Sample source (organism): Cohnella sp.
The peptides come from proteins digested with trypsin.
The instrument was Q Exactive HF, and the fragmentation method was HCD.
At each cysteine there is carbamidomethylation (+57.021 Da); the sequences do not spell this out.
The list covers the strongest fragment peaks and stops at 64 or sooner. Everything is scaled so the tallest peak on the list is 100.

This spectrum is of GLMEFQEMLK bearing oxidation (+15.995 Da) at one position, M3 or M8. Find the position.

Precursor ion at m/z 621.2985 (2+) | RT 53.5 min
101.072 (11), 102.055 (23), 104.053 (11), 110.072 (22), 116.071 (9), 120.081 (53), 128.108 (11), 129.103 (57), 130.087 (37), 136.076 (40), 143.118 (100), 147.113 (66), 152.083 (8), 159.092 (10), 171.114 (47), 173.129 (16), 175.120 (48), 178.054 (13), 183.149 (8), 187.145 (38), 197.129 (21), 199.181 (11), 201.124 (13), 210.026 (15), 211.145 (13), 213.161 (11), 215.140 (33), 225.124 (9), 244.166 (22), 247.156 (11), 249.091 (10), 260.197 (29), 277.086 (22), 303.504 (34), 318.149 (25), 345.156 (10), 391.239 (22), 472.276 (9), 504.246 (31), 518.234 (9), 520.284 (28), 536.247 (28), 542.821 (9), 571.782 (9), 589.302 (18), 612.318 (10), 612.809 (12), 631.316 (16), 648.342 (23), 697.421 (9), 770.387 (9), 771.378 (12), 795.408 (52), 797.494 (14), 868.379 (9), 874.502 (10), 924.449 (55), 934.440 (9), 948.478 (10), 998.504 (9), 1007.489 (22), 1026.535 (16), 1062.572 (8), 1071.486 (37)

It is M3, and not M8, that fits y4 at 520.284, y6 at 795.408 and y7 at 924.449. Modified at M3: GLM[Oxidation]EFQEMLK.

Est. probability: 99%
Marked peaks: {"147.113": "y1", "260.197": "y2", "391.239": "y3", "520.284": "y4", "648.342": "y5", "795.408": "y6", "924.449": "y7", "1071.486": "y8", "536.247": "y8++", "171.114": "b2", "318.149": "b3", "129.103": "y1-H2O", "130.087": "y1-NH3", "631.316": "y5-NH3", "1007.489": "y8-CH4SO", "504.246": "y8-CH4SO++", "143.118": "a2", "589.302": "precursor-CH4SO++", "249.091": "internal-M[Oxidation]E-CO", "277.086": "internal-M[Oxidation]E", "101.072": "imm Q", "102.055": "imm E", "104.053": "imm M", "120.081": "imm F"}